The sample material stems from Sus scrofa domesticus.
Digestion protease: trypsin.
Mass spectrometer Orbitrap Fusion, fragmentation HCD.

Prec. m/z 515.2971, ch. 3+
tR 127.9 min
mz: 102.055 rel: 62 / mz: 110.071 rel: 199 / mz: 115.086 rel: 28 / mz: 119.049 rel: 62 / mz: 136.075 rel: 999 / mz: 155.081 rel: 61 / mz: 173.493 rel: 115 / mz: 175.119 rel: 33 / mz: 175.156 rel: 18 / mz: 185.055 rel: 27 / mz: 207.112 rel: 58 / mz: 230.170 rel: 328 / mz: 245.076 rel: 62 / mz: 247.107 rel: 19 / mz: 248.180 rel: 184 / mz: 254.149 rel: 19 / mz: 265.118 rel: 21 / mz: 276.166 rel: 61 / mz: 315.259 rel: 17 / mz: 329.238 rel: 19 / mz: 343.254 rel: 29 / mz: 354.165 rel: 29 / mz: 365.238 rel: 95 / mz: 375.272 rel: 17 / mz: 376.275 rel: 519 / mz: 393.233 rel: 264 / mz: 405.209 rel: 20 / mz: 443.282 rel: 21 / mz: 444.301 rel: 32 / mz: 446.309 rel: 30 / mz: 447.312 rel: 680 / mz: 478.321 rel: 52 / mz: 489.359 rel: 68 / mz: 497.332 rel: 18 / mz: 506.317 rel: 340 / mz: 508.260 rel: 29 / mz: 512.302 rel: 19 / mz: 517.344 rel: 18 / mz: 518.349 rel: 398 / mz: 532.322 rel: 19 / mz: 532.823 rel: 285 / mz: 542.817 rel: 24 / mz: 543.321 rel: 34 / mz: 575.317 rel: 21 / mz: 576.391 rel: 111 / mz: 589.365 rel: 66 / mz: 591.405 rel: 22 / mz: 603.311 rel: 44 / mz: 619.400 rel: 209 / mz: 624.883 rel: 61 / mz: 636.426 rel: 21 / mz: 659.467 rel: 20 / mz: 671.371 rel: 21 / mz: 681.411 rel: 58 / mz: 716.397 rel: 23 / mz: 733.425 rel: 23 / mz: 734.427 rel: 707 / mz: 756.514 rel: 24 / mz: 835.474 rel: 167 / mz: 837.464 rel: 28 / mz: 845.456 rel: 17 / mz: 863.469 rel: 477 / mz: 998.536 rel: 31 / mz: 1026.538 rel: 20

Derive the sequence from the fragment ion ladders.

The precursor is at m/z 515.2971, its charge is 3+, and its neutral mass is 1542.869 Da.

y fragments, read from the C-terminus, starting with one water and one proton (19.018):
y1 376.275: +357.257 = K(+229.16)
y2 447.312: +71.037 = A
y3 518.349: +71.037 = A
y4 681.411: +163.062 = Y
Final y -> MH+: 862.47 = an open gap

b series from the N-terminal end, starting value H+ (1.007):
b1 393.233: +392.226 = Y with the terminal +229.16
b2 506.317: +113.084 = L/I
b3 619.400: +113.083 = L/I
b4 734.427: +115.027 = D
b5 863.469: +129.042 = E
b6 1026.538: +163.069 = Y
Beyond the last b ion, up to the whole peptide (MH+, less water): 499.33 = an open gap

The matched peptide reads [TMT6plex]-YLLDEYAAK[TMT6plex] and has a calculated mass of 1542.870 Da. The mass differences alone cannot distinguish L from I.

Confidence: near certain
Annotated peaks: 136.075: imm Y, 734.427: b4, 447.312: y2, 376.275: y1, 863.469: b5, 518.349: y3, 506.317: b2, 230.170: whole tag, 393.233: b1, 619.400: b3, 835.474: a5, 365.238: a1, 245.076: internal DE, 102.055: imm E, 681.411: y4, 478.321: a2, 998.536: a6, 591.405: a3, 1026.538: b6, 845.456: b5-18
Likely co-fragmented peptide: [TMT6plex]-VNC[Carbamidomethyl]LAPGLIK[TMT6plex] [z=3] - 443.282: b2, 489.359: y2, 603.311: b3, 659.467: y4, 716.397: b4, 756.514: y5